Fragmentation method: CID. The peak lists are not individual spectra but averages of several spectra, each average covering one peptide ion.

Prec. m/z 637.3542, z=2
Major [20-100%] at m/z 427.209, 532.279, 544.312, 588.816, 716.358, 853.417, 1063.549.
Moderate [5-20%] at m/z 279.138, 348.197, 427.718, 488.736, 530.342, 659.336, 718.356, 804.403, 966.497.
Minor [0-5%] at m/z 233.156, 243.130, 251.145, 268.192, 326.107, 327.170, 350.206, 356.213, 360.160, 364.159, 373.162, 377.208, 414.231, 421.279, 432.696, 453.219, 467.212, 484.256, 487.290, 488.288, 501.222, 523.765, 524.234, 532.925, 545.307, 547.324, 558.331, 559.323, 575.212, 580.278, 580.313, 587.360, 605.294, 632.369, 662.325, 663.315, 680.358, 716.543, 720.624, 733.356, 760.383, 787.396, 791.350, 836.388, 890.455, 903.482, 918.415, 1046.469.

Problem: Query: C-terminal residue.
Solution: Arginine [R].

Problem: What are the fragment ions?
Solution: 487.290 = y4 | 544.312 = y5 | 659.336 = y6 | 716.358 = y7 | 853.417 = y8 | 427.209 = y8^2+ | 966.497 = y9 | 1063.549 = y10 | 532.279 = y10^2+ | 588.816 = y11^2+ | 421.279 = b4 | 558.331 = b5 | 787.396 = b8 | 836.388 = y8-NH3 | 523.765 = y10-NH3^2+ | 530.342 = a5 | 251.145 = int IH | 348.197 = int PIH | 427.718 = y8^2+ isotope | 545.307 = y5 isotope

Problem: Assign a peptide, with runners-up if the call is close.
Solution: PLPIHGDGVNVR
P(correct): 99%

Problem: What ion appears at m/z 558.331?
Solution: That's b5 at m/z 558.331, in other words the first 5 residues (PLPIH), charge 1+.

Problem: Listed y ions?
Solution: y4, y5, y6, y7, y8, y9, y10 and y11.

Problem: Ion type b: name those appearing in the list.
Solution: b4, b5 and b8.